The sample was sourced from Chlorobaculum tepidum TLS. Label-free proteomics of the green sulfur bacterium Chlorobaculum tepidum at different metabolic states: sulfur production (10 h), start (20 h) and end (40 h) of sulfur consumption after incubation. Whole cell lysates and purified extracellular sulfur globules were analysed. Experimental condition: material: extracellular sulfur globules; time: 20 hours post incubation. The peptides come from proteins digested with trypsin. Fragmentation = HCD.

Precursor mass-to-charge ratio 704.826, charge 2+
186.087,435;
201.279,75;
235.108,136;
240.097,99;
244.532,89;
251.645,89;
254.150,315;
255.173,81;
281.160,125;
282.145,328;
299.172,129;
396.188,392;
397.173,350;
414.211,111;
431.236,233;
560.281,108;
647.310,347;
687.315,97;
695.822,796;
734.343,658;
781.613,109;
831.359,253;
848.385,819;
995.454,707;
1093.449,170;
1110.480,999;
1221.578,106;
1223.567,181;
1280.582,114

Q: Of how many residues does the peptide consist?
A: It contains 12 residues.

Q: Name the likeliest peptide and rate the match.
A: QGIDFNSSEQQR
How sure: 99%

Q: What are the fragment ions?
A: y9 = 1110.48 | y7 = 848.39 | precursor-H2O^2 = 695.82 | y8 = 995.45 | y6 = 734.34 | b2 = 186.09 | b4-H2O = 396.19 | b4-NH3 = 397.17 | y5 = 647.31 | b3-NH3 = 282.15 | b8-H2O = 831.36 | y3 = 431.24 | y10 = 1223.57 | y9-NH3 = 1093.45 | b3 = 299.17 | b3-H2O = 281.16 | y11 = 1280.58 | y3-NH3 = 414.21 | y4 = 560.28

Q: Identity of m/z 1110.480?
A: m/z 1110.480: y9, the last 9 residues (DFNSSEQQR), charge 1+.

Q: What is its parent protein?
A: Transcription-repair-coupling factor (mfd, Q8KEN4), residues 312 to 323.